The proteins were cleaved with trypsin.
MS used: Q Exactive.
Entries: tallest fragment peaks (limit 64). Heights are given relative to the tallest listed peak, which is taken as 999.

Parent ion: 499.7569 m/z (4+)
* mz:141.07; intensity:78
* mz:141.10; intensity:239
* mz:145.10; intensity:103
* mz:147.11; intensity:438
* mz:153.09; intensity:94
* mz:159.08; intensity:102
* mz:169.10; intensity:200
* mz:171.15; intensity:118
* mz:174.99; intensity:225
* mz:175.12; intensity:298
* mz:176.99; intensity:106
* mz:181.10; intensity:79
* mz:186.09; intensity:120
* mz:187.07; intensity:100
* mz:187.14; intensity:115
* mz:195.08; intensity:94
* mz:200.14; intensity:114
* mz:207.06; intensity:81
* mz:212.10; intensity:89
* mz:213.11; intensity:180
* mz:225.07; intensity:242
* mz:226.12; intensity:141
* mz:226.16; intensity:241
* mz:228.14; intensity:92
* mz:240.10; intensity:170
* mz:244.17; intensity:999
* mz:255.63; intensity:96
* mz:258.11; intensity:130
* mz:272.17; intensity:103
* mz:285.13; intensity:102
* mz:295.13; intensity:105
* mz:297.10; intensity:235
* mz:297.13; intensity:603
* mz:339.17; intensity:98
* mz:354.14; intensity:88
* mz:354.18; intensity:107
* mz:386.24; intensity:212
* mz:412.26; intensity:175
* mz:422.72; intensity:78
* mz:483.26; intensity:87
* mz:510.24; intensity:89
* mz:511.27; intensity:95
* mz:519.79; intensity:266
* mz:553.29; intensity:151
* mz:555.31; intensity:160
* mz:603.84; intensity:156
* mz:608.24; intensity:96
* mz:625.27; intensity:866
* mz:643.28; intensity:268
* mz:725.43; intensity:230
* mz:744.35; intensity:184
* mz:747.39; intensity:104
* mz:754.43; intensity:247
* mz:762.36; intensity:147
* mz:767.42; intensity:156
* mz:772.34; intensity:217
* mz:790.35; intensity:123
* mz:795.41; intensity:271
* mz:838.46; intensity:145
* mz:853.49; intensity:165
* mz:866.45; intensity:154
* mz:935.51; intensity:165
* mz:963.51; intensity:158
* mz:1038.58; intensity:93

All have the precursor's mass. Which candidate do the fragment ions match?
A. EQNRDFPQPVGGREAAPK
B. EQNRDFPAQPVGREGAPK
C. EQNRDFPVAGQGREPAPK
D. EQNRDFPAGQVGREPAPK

D. The counts of b and y ions that match are 8 for A, 9 for B, 9 for C and 12 for D.

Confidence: 0.99
Matched peaks: 147.11 = y1 +K, 244.17 = y2 +P, 412.26 = y4 +PA, 754.43 = y7 +GRE, 853.49 = y8 +V, 1038.58 = y10 +GQ, 519.79 = y10++, 555.31 = y11++ +A, 603.84 = y12++ +P, 258.11 = b2 +EQ, 643.28 = b5 +NRD, 790.35 = b6 +F, 226.16 = y2-H2O, 240.10 = b2-H2O, 354.14 = b3-H2O, 510.24 = b4-H2O, 255.63 = b4-H2O++, 625.27 = b5-H2O, 772.34 = b6-H2O, 762.36 = a6, 141.10 = int PA-CO, 169.10 = int PA, 186.09 = int GQ, 200.14 = int QV-CO, 226.12 = int PAG, 228.14 = int QV, 354.18 = int PAGQ